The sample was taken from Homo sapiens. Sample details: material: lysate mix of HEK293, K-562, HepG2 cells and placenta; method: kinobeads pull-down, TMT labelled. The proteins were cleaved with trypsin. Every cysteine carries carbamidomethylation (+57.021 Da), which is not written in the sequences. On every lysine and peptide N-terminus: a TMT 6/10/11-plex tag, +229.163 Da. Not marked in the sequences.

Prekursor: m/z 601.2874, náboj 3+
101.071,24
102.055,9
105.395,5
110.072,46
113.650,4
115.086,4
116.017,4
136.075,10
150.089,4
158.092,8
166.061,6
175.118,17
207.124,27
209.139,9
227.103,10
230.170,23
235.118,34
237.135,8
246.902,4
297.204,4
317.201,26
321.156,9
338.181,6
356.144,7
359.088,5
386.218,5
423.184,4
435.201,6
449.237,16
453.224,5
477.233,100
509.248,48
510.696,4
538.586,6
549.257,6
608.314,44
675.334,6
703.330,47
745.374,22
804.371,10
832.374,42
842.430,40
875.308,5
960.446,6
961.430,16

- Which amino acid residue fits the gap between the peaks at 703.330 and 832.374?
  The gap is 129.044, which matches glutamate (E), residue mass 129.043.

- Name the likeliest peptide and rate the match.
  SCPEEQPHVGNYR (99%)

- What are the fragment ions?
  101.07 is immonium Q | 102.06 is immonium E | 110.07 is immonium H | 136.08 is immonium Y | 158.09 is y1-NH3 | 175.12 is y1 | 207.12 is internal PH-CO | 209.14 is internal HV-CO | 227.10 is internal PE | 230.17 is cleaved tag | 235.12 is internal PH | 237.14 is internal HV | 317.20 is b1 | 321.16 is y2-NH3 | 338.18 is y2 | 356.14 is internal PEE | 435.20 is y3-NH3 | 449.24 is a2 | 477.23 is b2 | 509.25 is y4 | 608.31 is y5 | 675.33 is a4 | 703.33 is b4 | 745.37 is y6 | 804.37 is a5 | 832.37 is b5 | 842.43 is y7 | 960.45 is b6